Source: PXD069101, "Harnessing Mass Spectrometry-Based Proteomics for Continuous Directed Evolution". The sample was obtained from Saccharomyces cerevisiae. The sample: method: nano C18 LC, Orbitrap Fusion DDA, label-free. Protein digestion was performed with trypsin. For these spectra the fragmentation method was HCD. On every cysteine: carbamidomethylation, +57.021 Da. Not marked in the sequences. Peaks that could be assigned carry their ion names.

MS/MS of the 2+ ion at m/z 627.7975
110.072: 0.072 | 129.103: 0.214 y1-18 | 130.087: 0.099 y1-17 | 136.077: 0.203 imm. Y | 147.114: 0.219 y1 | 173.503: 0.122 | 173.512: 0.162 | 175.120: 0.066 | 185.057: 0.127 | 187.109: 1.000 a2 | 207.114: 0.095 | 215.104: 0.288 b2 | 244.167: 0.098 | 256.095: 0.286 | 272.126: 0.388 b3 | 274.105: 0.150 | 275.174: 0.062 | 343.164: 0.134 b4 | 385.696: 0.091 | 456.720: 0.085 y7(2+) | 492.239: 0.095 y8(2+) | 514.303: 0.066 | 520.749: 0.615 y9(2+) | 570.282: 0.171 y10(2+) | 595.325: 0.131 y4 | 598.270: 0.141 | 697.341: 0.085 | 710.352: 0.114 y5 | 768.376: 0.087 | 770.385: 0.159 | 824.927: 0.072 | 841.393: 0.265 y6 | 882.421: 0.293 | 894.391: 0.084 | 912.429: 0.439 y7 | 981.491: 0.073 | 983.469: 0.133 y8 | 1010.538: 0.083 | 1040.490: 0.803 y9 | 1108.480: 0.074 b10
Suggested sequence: DVGAAMDRYEK (secure, 99%)
Theoretical neutral mass: 1253.5710 Da
Bonds covered: 8 of 10
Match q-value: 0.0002
Protein: Arginine--tRNA ligase, cytoplasmic (YDR341C, Q05506)
Protein positions: 351-361
Protein's organism: Saccharomyces cerevisiae
Residues the ladder does not order: R8-E10